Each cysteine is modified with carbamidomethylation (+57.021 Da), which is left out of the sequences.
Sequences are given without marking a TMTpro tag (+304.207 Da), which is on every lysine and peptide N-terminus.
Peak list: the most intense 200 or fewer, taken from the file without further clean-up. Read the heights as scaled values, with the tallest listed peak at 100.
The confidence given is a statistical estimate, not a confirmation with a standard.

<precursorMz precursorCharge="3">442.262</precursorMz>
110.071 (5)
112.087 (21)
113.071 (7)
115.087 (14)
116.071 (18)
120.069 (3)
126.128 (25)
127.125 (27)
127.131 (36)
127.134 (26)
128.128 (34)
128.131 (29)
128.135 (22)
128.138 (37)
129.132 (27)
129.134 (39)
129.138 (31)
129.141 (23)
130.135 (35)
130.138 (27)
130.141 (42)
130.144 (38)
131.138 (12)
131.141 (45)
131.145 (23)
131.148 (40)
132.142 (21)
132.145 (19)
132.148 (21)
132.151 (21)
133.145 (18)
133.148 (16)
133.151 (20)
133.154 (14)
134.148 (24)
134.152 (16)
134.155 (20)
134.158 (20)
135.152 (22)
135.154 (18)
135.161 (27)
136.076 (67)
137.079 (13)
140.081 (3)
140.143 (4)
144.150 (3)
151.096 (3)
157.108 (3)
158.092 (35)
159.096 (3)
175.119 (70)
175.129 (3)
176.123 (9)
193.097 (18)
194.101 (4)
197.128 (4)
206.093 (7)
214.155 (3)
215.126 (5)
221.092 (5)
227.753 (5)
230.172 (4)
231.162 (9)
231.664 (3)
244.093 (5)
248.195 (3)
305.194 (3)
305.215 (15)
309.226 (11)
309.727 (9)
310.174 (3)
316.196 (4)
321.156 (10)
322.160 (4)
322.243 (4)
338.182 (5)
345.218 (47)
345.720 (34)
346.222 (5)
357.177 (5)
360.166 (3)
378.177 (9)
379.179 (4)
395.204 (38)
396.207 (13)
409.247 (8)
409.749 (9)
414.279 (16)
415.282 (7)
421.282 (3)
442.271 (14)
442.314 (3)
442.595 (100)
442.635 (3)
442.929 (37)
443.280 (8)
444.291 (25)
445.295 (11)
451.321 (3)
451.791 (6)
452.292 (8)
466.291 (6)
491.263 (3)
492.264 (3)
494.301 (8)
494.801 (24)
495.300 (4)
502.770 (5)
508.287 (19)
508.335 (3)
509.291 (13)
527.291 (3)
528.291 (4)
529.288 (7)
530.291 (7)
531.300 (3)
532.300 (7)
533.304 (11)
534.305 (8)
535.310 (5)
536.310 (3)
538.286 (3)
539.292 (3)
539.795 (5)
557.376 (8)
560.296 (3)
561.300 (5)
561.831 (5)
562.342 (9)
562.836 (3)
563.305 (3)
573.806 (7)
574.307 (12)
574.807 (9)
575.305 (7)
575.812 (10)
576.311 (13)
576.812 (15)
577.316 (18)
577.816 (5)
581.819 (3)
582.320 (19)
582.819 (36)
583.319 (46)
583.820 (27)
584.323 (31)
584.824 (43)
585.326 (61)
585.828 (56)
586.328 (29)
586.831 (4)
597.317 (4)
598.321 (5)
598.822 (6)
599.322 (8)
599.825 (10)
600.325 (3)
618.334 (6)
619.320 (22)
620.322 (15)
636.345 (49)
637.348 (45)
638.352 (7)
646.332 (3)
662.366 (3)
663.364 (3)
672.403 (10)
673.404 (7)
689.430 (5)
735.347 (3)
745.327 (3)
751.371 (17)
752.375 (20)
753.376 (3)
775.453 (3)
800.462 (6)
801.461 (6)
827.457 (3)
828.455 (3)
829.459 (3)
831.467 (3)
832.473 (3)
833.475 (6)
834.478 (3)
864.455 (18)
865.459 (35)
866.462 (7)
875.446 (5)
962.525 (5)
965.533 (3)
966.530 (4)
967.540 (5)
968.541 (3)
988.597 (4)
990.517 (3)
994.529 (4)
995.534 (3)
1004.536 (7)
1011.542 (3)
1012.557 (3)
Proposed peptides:
- RLDQLGYR	99%
Modifications: only the fixed ones
Source protein: Centrosomal protein of 135 kDa (CEP135, Q66GS9)
Position in protein: 15-22
Observed mass: 1323.764 Da
Labelled peaks:
  112.087 Imm-R-NH3
  126.128 tag reporter
  127.125 tag reporter
  127.131 tag reporter
  127.134 tag reporter
  128.128 tag reporter
  128.131 tag reporter
  128.135 tag reporter
  128.138 tag reporter
  129.132 tag reporter
  129.134 tag reporter
  129.138 tag reporter
  129.141 tag reporter
  130.135 tag reporter
  130.138 tag reporter
  130.141 tag reporter
  130.144 tag reporter
  131.138 tag reporter
  131.141 tag reporter
  131.145 tag reporter
  131.148 tag reporter
  132.142 tag reporter
  132.145 tag reporter
  132.148 tag reporter
  132.151 tag reporter
  133.145 tag reporter
  133.148 tag reporter
  133.151 tag reporter
  133.154 tag reporter
  134.148 tag reporter
  134.152 tag reporter
  134.155 tag reporter
  134.158 tag reporter
  135.152 tag reporter
  135.154 tag reporter
  135.161 tag reporter
  136.076 Imm-Y
  137.079 Imm-Y M+1
  157.108 y(1)-H2O
  158.092 y(1)-NH3
  159.096 y(1)-NH3 M+1
  175.119 y(1)
  176.123 y(1) M+1
  231.162 b(1)^2
  231.664 b(1)^2 M+1
  305.215 whole tag
  321.156 y(2)-NH3
  322.160 y(2)-NH3 M+1
  338.182 y(2)
  345.218 b(3)^2
  345.720 b(3)^2 M+1
  346.222 b(3)^2 M+2
  357.177 int(LDQ)
  378.177 y(3)-NH3
  379.179 y(3)-NH3 M+1
  395.204 y(3)
  396.207 y(3) M+1
  409.247 b(4)^2
  491.263 y(4)-NH3
  494.301 b(6)^2
  508.287 y(4)
  509.291 y(4) M+1
  557.376 b(2)-NH3
  619.320 y(5)-NH3
  620.322 y(5)-NH3 M+1
  636.345 y(5)
  672.403 b(3)-NH3
  673.404 b(3)-NH3 M+1
  689.430 b(3)
  751.371 y(6)
  800.462 b(4)-NH3
  864.455 y(7)

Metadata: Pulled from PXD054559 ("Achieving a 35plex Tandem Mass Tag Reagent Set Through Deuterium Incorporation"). The sample derives from Homo sapiens. The sample: material: cells. Proteins were proteolysed with trypsin. The method of fragmentation was HCD.